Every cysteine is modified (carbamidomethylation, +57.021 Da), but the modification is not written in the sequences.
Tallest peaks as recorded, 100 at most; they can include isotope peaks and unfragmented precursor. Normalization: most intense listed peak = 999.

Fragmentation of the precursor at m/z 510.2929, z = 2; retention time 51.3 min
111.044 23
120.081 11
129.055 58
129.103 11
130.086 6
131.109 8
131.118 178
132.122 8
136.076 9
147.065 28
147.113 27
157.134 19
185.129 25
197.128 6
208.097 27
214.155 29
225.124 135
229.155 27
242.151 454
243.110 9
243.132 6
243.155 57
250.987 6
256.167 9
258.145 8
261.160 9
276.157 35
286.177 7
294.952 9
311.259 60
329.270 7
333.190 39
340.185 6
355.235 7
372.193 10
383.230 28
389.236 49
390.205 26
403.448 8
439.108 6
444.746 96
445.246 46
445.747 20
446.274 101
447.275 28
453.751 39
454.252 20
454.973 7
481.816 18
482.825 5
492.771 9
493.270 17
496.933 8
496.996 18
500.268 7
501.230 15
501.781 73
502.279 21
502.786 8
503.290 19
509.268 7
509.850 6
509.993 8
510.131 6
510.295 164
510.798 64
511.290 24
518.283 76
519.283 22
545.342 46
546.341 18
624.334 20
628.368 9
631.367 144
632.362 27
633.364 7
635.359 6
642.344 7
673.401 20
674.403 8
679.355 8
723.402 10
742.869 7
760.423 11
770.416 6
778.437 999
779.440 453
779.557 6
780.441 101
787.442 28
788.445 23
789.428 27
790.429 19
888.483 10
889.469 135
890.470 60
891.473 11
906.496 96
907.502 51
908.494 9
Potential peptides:
  LQFLELQ(deam)K: 0.99
Elemental formula: C48H78N10O14
Calculated mass: 1018.5699 Da
Precursor mass error: +1.3 ppm
Cleavages seen: 7 of 7
Protein match: RAD50-interacting protein 1 (RINT1, Q6NUQ1)
Protein positions: 503-510
Taxon: Homo sapiens
Measured neutral mass: 1018.571 Da
What each peak is: immonium F 120.081 | y1-H2O 129.103 | y1-NH3 130.086 | y1 147.113 | a2 214.155 | b2-NH3 225.124 | b2 242.151 | internal-LE 243.132 | b2 13C 243.155 | y2-H2O 258.145 | internal-FL 261.160 | y2 276.157 | b3-NH3 372.193 | y3 389.236 | internal-FLE 390.205 | y7-H2O^2+ 444.746 | y7-H2O^2+ 13C 445.246 | y7-H2O^2+ 13C2 445.747 | y7^2+ 453.751 | y7^2+ 13C 454.252 | y4-H2O 500.268 | precursor-NH3^2+ 501.781 | precursor-NH3^2+ 13C 502.279 | internal-FLEL 503.290 | precursor^2+ 510.295 | precursor^2+ 13C 510.798 | y4 518.283 | y4 13C 519.283 | y5 631.367 | y6-H2O 760.423 | y6 778.437 | y6 13C 779.440 | y6 13C2 780.441 | y7-H2O 888.483 | y7-NH3 889.469 | y7-NH3 13C 890.470 | y7-NH3 13C2 891.473 | y7 906.496 | y7 13C 907.502

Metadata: This one is from Homo sapiens. Cleaved with trypsin. The technique used to fragment the peptides was HCD.